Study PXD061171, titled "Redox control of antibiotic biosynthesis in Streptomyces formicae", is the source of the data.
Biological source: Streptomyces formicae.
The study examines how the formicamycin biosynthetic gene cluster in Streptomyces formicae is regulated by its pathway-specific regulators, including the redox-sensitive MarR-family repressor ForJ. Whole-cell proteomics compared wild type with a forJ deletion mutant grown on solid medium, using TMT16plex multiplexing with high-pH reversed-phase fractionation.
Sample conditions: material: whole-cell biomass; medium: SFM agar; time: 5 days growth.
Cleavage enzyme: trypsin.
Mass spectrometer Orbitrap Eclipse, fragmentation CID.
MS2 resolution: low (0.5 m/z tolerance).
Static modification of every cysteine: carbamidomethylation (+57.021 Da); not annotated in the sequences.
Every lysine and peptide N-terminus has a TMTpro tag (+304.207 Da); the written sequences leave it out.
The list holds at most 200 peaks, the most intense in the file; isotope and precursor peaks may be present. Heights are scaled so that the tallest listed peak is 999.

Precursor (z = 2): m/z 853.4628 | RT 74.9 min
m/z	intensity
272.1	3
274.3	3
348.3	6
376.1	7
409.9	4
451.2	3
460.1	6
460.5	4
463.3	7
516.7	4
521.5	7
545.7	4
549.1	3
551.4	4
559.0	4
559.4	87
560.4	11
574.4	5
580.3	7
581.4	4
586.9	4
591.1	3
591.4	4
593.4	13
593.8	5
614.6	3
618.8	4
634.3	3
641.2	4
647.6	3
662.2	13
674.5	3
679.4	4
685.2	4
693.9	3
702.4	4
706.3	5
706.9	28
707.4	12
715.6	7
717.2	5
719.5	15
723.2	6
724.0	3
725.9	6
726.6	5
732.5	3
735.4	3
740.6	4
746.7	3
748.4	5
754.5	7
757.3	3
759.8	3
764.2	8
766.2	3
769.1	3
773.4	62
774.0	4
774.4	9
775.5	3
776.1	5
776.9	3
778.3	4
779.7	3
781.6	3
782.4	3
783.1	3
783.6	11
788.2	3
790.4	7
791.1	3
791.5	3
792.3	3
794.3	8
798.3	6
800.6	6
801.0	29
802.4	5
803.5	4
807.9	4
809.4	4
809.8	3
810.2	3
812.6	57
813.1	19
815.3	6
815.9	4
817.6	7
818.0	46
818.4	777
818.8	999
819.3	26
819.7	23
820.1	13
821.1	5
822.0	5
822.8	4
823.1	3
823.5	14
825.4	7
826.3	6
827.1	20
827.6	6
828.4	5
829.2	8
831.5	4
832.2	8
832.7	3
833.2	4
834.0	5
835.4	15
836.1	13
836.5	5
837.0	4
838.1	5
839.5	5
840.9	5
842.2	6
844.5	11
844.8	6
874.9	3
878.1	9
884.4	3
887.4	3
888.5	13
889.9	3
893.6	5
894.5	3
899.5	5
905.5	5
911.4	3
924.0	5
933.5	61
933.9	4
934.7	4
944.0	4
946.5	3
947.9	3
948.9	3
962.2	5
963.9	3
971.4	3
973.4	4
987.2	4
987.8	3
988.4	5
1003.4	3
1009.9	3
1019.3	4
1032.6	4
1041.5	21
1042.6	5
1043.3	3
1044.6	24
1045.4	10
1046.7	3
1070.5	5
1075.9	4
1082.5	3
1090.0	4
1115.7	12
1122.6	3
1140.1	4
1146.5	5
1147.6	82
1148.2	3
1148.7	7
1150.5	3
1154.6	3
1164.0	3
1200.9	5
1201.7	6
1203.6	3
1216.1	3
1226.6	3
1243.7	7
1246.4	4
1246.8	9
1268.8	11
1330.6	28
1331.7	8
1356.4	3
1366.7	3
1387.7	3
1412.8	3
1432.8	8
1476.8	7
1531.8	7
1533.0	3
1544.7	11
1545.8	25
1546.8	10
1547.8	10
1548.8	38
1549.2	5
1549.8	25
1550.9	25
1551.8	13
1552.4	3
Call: ASQAGVDVDVWVR
Confidence: very high, 99%
Modifications: only the fixed ones
Elemental formula: C69[13C]7H121N19[15N]2O23
Monoisotopic mass: 1704.9120 Da
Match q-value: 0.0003
Protein: Polyphosphate kinase (ppk, A0A291QBH5)
Location: 643-655
Taxon: Streptomyces formicae
Measured neutral mass: 1704.911 Da
Order taken from the database: S2-A4, G5-V6, V8-D9, V10-R13
Ions assigned: b6 818.4 | y4 559.4 | b9 1147.6 | y6 773.4 | b7 933.5 | y12 1330.6 | y9 1044.6 | y4 13C 560.4 | y9 13C 1045.4 | y12 13C 1331.7